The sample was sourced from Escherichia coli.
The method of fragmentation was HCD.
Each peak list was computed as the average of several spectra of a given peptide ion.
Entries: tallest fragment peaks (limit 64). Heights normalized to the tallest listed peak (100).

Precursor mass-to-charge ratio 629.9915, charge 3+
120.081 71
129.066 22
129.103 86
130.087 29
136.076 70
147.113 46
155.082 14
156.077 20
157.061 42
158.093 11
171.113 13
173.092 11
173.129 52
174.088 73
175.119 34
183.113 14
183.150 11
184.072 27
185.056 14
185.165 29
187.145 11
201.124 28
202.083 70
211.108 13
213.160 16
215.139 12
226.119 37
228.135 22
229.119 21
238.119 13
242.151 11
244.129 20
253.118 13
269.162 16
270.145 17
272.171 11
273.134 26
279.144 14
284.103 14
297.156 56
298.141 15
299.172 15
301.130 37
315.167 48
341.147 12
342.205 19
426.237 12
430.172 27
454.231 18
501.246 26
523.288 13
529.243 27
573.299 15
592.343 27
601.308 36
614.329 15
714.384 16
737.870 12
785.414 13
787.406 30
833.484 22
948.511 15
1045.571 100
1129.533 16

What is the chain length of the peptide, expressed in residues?
Length: 17 residues.

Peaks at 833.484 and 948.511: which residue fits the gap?
gap=115.027; residue=asparagine (N) with deamidation; residue mass=115.027

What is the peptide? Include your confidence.
1. NSIVEYHPN[Deamidated]GAIFIANK, 0.99

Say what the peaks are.
y1+ 147.113; y5+ 592.343; y8+ 833.484; y9+ 948.511; y10+ 1045.571; y10++ 523.288; y13++ 737.870; y14++ 787.406; b2+ 202.083; b3+ 315.167; y1-H2O+ 129.103; y1-NH3+ 130.087; y2-NH3+ 244.129; b2-H2O+ 184.072; b2-NH3+ 185.056; b3-H2O+ 297.156; b3-NH3+ 298.141; a2+ 174.088; internal-GA 129.066; internal-SI-CO 173.129; internal-SI-H2O 183.113; internal-IV-CO 185.165; internal-SI 201.124; internal-VE-H2O 211.108; internal-IV 213.160; internal-VE 229.119; internal-GAI 242.151; internal-YH-CO 273.134; internal-IAN 299.172; internal-YH 301.130; internal-PN[Deamidated]GA 341.147; internal-IVE 342.205; internal-EYH 430.172; internal-PN[Deamidated]GAI 454.231; internal-VEYH 529.243; immonium F 120.081; immonium Y 136.076

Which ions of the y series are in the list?
y1, y5, y8, y9, y10, y13 and y14.

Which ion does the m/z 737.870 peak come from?
The peak at m/z 737.870 is y13++: the last 13 residues (EYHPNGAIFIANK), charge 2+.

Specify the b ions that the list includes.
b2 and b3.

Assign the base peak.
At m/z 1045.571 the ion is y10+, which denotes the last 10 residues (PNGAIFIANK), charge 1+.